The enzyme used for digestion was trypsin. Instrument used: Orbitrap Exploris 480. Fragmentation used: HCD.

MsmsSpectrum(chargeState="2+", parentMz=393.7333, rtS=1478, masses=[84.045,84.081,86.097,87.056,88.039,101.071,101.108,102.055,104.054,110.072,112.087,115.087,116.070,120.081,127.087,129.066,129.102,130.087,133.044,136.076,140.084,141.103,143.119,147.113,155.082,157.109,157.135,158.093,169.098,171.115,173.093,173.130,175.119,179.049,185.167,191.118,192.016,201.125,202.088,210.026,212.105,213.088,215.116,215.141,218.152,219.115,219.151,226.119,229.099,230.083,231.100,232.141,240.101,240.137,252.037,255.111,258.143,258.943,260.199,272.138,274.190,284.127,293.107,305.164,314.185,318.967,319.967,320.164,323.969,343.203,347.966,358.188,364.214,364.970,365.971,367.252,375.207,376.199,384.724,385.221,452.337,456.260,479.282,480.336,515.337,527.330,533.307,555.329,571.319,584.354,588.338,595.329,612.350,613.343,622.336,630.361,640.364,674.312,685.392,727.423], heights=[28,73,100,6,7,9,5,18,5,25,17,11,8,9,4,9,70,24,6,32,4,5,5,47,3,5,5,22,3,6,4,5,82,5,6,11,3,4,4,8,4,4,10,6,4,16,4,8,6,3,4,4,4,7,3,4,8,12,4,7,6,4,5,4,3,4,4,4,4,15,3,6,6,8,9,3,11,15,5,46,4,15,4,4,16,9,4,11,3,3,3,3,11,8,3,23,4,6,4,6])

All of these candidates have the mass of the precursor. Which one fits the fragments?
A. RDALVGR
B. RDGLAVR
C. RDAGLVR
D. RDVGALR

A - RDALVGR. Ion types: b and y; matched: 8 for A, 6 for B, 6 for C and 5 for D.

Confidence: 95%
Annotation: 86.10 (Imm-L/I), 88.04 (Imm-D), 112.09 (Imm-R-NH3), 157.11 (y1-H2O), 158.09 (y1-NH3), 175.12 (y1), 215.12 (y2-NH3), 232.14 (y2), 255.11 (b2-NH3), 272.14 (b2), 314.19 (y3-NH3), 385.22 (precursor-NH3²⁺), 456.26 (b4), 515.34 (y5), 527.33 (a5), 555.33 (b5), 584.35 (a6), 595.33 (b6-NH3), 612.35 (b6), 630.36 (y6)